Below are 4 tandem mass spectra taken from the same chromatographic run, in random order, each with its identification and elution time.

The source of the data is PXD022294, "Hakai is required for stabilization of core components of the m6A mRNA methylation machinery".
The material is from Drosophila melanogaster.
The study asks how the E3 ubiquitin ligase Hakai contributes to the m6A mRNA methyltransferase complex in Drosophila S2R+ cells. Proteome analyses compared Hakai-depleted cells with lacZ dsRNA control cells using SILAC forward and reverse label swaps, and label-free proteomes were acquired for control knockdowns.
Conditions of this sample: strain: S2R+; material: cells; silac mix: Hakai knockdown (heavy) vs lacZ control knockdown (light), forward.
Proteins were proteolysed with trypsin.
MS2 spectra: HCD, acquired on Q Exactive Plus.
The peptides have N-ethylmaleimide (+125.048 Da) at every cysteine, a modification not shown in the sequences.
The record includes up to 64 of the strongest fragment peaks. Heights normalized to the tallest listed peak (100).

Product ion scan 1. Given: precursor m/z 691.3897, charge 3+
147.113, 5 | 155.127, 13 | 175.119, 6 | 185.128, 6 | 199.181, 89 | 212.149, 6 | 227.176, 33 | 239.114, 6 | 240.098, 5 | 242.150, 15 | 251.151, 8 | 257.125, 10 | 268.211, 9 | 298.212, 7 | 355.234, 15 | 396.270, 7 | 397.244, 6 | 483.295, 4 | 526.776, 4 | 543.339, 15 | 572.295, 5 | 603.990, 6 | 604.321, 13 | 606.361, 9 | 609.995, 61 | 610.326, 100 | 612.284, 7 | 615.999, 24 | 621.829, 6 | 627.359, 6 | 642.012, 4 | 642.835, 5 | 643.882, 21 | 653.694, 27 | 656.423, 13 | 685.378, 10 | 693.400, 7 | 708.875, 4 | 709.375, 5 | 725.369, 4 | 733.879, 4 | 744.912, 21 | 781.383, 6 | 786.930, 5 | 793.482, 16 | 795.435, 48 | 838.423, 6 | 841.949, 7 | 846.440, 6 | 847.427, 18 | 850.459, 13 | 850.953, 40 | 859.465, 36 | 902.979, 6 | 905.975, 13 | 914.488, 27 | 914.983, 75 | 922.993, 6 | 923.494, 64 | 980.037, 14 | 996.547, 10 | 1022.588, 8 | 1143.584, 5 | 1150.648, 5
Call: IIQQTSDK(+8.01)QTQHLFQLK(+8.01)
Reliability: 99%
Runners-up: none
Peak identities:
a2	199.181
y15-NH3++	914.983
y15++	923.494
y13++	795.435
y14-NH3++	850.953
y14++	859.465
b2	227.176
y16+++	653.694
y15-H2O++	914.488
y15+++	615.999
y12++	744.912
y10++	643.882
y6	793.482
y4	543.339
b3	355.234
internal-IQ	242.150
y16++	980.037
y14-H2O++	850.459
y1	155.127
y5	656.423
internal-QQ	257.125
parent-H2O+++	685.378
y2	268.211
internal-HL	251.151
y8	1022.588
y3	396.270
y6++	397.244
b15++	902.979
y13-NH3++	786.930
b12++ 13C	709.375
y9	1150.648
b12++	708.875
b4	483.295
Retention time: 64.7 min

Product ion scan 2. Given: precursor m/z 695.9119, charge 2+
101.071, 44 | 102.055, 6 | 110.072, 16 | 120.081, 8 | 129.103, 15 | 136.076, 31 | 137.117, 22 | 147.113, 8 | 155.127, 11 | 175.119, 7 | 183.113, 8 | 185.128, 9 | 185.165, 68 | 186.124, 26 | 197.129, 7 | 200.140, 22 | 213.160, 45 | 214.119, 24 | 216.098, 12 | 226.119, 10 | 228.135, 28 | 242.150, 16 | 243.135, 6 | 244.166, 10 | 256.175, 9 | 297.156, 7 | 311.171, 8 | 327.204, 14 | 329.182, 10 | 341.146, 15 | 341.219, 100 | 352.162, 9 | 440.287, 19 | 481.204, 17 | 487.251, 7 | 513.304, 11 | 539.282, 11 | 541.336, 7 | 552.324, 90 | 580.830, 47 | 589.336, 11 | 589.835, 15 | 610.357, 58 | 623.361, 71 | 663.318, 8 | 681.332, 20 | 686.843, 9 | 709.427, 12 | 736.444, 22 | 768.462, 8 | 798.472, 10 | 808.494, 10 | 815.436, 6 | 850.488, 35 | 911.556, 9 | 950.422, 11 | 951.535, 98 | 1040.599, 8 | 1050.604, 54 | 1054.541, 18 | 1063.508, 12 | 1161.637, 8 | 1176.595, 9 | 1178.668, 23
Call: VIQVTNIAPQATK(+8.01)
Reliability: 99%
Runners-up: none
Peak identities:
b3	341.219
y9	951.535
y5	552.324
y6	623.361
a2	185.165
y10	1050.604
y11-H2O++	580.830
b2	213.160
immonium Q	101.071
y8	850.488
internal-QV	228.135
y11	1178.668
y1-H2O	137.117
internal-QV-CO	200.140
y7	736.444
b4	440.287
internal-IQ	242.150
y11++	589.835
internal-TN	216.098
y1	155.127
internal-PQ	226.119
internal-QVT	329.182
internal-IA	185.128
y2	256.175
internal-QVT-H2O	311.171
b7	768.462
y11-NH3	1161.637
internal-APQ	297.156
b5	541.336
Retention time: 71.1 min

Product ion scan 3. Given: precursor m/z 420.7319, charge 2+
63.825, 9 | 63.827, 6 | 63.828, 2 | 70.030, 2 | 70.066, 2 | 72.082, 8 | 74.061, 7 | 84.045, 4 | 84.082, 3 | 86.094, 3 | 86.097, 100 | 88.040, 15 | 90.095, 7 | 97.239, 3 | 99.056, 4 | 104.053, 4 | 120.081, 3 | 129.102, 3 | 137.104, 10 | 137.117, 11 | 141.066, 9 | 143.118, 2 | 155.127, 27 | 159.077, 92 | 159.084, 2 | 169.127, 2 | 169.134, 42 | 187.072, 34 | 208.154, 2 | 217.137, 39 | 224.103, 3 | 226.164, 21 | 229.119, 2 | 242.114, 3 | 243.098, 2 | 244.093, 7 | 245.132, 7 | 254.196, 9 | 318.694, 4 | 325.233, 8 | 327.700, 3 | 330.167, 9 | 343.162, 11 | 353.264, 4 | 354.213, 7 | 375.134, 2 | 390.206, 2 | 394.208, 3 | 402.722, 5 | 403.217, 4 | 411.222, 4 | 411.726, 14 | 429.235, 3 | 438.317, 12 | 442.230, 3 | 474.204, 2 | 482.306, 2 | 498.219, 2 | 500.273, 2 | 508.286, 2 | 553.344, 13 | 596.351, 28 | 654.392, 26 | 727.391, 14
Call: DATDLVAK(+8.01)
Reliability: 99%
Runners-up: none
Peak identities:
immonium L/I	86.097
a2	159.077
b2	187.072
y1	155.127
y6	654.392
y2	226.164
a1	88.040
parent-H2O++	411.726
y5	553.344
y4	438.317
y1-H2O	137.117
internal-TDL	330.167
immonium V	72.082
y3	325.233
y7-H2O++	354.213
immonium T	74.061
y6-H2O++	318.694
y6++	327.700
internal-TDLV	429.235
y2-H2O	208.154
internal-DL	229.119
b5-H2O	498.219
Retention time: 37.3 min

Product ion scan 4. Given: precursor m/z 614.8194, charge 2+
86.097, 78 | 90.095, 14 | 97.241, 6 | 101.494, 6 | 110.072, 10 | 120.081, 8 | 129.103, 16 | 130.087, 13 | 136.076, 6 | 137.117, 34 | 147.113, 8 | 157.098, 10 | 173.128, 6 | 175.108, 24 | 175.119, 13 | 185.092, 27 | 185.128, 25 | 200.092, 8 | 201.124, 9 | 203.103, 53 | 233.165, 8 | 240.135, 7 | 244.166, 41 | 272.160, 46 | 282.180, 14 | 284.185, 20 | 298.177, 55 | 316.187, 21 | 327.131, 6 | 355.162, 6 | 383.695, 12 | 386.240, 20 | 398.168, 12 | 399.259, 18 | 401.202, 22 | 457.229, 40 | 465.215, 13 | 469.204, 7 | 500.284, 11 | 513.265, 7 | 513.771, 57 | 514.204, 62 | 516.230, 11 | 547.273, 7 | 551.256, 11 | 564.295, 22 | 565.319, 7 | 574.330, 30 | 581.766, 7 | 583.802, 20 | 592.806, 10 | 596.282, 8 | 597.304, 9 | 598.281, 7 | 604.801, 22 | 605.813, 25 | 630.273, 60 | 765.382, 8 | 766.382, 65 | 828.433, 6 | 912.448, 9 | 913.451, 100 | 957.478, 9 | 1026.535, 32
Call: TTIFK(+8.01)NDESR(+10.01)
Reliability: 99%
Runners-up: none
Peak identities:
y7	913.451
immonium L/I	86.097
y6	766.382
y5	630.273
y8++	513.771
b3-H2O	298.177
b2	203.103
y2	272.160
y7++	457.229
y8	1026.535
b2-H2O	185.092
parent-H2O++	605.813
y1	185.128
a2	175.108
y9++	564.295
y3	401.202
b3	316.187
internal-FK(+8.01)	284.185
y6++	383.695
y4	516.230
b8	957.478
immonium F	120.081
b7	828.433
Retention time: 26.0 min